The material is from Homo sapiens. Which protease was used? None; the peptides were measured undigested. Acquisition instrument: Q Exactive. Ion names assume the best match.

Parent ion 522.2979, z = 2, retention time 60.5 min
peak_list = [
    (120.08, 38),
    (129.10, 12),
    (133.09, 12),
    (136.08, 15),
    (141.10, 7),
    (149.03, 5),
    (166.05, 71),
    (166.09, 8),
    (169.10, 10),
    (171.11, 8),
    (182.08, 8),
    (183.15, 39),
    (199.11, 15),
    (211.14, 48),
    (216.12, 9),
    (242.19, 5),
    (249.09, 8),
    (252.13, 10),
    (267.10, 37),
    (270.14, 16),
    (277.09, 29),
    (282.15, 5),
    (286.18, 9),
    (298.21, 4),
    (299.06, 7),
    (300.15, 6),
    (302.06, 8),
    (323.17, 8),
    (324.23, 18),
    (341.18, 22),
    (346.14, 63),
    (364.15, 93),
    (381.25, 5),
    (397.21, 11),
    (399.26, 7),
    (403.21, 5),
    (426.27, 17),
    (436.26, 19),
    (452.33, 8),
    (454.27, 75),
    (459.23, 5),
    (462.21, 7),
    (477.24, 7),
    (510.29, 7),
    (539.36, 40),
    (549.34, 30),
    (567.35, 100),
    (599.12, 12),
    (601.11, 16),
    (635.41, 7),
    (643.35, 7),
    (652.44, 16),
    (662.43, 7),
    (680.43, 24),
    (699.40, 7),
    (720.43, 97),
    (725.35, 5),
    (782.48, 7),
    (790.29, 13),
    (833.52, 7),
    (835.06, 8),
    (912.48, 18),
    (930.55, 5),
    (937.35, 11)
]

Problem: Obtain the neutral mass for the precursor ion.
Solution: 1042.581 Da. Working: subtract the proton mass 1.00728 from the m/z, then multiply by 2.

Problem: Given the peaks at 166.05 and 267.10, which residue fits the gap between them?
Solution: The spacing of 101.05 matches threonine (T), whose residue mass is 101.05.

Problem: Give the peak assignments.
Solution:
| m/z | ion |
|---|---|
| 141.10 | internal PA-CO |
| 166.05 | y1 |
| 169.10 | internal PA |
| 171.11 | internal PT-CO |
| 183.15 | a2 |
| 199.11 | internal PT |
| 211.14 | b2 |
| 249.09 | y2-H2O |
| 252.13 | internal PAT-H2O |
| 267.10 | y2 |
| 270.14 | internal PAT |
| 286.18 | internal TAL |
| 298.21 | internal ALL |
| 300.15 | y3-CH4SO |
| 341.18 | internal PATA |
| 346.14 | y3-H2O |
| 364.15 | y3 |
| 399.26 | internal TALL |
| 426.27 | a5 |
| 436.26 | b5-H2O |
| 454.27 | b5 |
| 459.23 | y4-H2O |
| 477.24 | y4 |
| 539.36 | a6 |
| 549.34 | b6-H2O |
| 567.35 | b6 |
| 643.35 | y6-H2O |
| 652.44 | a7 |
| 662.43 | b7-H2O |
| 680.43 | b7 |
| 912.48 | y9-H2O |

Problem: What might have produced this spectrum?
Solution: {"IPATALLPTM(+15.99)": "99%"}
Probable second peptide in the scan: IPLPLIKSY/2 at m/z 522.33, with y1 182.08, b3 324.23, y3 397.21, y4 510.29, y6 720.43, y7 833.52